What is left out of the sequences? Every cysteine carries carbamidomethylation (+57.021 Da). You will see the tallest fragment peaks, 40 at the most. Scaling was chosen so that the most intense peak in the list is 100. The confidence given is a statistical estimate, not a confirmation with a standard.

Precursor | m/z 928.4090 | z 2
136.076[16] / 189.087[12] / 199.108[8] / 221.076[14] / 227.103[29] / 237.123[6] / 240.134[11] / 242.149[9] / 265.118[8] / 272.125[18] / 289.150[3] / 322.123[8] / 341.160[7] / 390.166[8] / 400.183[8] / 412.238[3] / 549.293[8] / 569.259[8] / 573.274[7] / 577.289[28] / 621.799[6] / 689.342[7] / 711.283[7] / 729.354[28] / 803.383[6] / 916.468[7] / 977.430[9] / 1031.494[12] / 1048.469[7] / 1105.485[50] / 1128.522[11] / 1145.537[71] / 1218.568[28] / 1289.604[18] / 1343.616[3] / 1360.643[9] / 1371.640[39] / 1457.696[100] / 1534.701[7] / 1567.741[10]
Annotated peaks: 221.076 [y2 +SD], 322.123 [y3 +T], 711.283 [y6 +PEY], 341.160 [b3 +GPW], 577.289 [b5 +VH], 803.383 [b7 +PE], 916.468 [b8 +I], 1031.494 [b9 +D], 1145.537 [b10 +N], 573.274 [b10^2], 621.799 [b11^2 +P], 1371.640 [b12 +E], 1534.701 [b13 +Y], 1128.522 [b10-NH3], 549.293 [a5], 390.166 [int PEY], 569.259 [int PEIDN], 136.076 [immonium Y]
Rank 1: GPWVHPEIDNPEYTSD (almost certain)
PTMs: none; Elemental formula: C83H114N20O29; Theoretical neutral mass: 1854.8061 Da; Error: -1.4 ppm; Bonds covered: 10 of 15; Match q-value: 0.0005; Protein match: Calreticulin (LOC113502294, A0A7E5WGW4); Position in protein: 287-302; Species: Trichoplusia ni; Measured neutral mass: 1854.803 Da; Termini: one end was not made by the enzyme; Order not fixed by the main ion series: G1-W3, V4-H5, P6-E7, S15-D16

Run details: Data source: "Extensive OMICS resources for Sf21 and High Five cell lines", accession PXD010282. Organisms in this study: Spodoptera frugiperda and Trichoplusia ni. The sample: strain: High Five; material: cells; extract: tryptic peptides, high pH reversed-phase prefractionated; method: MaxQuant Andromeda peak list, HCD FTMS. Digestion of the proteins employed trypsin. Where isotope peaks gave a fragment's charge, it was converted to its singly charged m/z.